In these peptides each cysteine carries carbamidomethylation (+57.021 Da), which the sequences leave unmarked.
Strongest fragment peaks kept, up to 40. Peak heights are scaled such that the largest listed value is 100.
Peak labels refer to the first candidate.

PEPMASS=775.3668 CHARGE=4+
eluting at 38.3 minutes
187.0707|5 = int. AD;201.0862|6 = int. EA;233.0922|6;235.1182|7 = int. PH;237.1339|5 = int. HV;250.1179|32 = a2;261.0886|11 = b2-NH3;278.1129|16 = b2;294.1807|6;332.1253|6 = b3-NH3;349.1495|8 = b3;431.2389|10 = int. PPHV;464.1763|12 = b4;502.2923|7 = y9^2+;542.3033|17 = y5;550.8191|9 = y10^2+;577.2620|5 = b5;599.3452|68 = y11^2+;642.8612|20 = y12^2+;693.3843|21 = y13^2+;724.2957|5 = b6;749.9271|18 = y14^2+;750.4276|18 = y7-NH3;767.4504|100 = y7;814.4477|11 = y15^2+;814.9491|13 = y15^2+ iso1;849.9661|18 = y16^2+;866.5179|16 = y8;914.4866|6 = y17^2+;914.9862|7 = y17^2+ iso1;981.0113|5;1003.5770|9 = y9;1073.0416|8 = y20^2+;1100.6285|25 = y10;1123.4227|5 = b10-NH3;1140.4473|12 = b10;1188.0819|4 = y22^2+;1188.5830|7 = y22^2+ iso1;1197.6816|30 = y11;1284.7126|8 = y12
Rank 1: NYADIM[Oxidation]TEGEMEAELTSPPHVPKPVGNR
Chance of being right: 99%
Formula: C132H208N36O46S2; Cleavages seen: 19 of 27; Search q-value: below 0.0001; Organism: Flavobacterium johnsoniae

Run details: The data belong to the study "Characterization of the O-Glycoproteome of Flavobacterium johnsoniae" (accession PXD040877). Biological source: Flavobacterium johnsoniae UW101. The sample: strain: UW101; extract: SDS-PAGE gel bands, trypsin digest. The protease here was trypsin. The peptides were measured on Orbitrap Fusion Lumos.